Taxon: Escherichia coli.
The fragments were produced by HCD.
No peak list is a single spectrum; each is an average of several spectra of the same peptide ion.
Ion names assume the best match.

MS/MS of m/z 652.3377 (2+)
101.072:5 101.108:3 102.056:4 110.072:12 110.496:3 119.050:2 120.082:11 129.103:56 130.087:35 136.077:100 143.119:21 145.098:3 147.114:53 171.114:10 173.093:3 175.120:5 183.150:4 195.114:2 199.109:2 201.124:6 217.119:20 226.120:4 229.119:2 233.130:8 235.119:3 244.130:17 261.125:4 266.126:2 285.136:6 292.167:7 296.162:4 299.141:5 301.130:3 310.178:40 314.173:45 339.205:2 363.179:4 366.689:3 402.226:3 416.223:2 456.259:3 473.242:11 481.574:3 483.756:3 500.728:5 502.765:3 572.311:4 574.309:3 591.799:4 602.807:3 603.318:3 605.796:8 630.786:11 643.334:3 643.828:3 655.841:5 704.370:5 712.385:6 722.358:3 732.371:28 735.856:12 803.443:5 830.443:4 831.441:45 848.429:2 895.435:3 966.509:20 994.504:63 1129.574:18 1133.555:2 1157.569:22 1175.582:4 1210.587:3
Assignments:
- y1, 147.114
- y2, 310.178
- y3, 473.242
- y4, 572.311
- y6, 848.429
- y7^2, 502.765
- y9^2, 602.807
- b2, 171.114
- b4, 456.259
- b6, 732.371
- b6^2, 366.689
- b7, 831.441
- b7^2, 416.223
- b8, 994.504
- b9, 1157.569
- y1-H2O, 129.103
- y1-NH3, 130.087
- y2-H2O, 292.167
- a2, 143.119
- a6, 704.370
- a7, 803.443
- a8, 966.509
- a9, 1129.574
- precursor-H2O^2, 643.334
- precursor-NH3^2, 643.828
- int EV-CO, 201.124
- int EV, 229.119
- Imm-K, 101.108
- Imm-E, 102.056
- Imm-F, 120.082
- Imm-Y, 136.077
- y9^2 isotope, 603.318
Top hit: VAERFEVYYK (prob. 0.99)
Modified residues: none
Theoretical neutral mass: 1302.6608 Da
Matched intensity: 70%
Bond coverage: 8 of 9
Protein's organism: Escherichia coli